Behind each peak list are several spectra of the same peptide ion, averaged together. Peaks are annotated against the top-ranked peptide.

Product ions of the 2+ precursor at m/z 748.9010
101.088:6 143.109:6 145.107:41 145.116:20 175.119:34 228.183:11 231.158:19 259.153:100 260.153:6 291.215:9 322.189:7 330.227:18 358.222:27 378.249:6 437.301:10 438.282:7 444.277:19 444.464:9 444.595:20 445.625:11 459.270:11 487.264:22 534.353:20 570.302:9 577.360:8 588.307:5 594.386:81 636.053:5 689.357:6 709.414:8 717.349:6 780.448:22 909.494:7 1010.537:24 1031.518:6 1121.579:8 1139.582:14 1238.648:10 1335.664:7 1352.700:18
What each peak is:
- intact tag, 145.107
- y1, 175.119
- a1, 231.158
- b1, 259.153
- b1 M+1, 260.153
- y2, 322.189
- a2, 330.227
- b2, 358.222
- a3, 459.270
- b3, 487.264
- y8++, 570.302
- y3-NH3, 577.360
- b4, 588.307
- y3, 594.386
- a5, 689.357
- y4, 709.414
- b5, 717.349
- y5, 780.448
- y6, 909.494
- y7, 1010.537
- y8-H2O, 1121.579
- y8, 1139.582
- y9, 1238.648
ID: (itraq4)-NVETEADK(itraq4)FR - 0.99
PTMs: an iTRAQ 4-plex tag on the N-terminus and an iTRAQ 4-plex tag on K8; Monoisotopic mass: 1495.7874 Da; Explained intensity: 72%; Backbone bonds with an ion: 9 of 9; Protein match: ATP synthase subunit b, chloroplastic (atpF, P56759); Position in protein: 87-96

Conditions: The biological source of the sample is Arabidopsis thaliana. Fragmentation: HCD.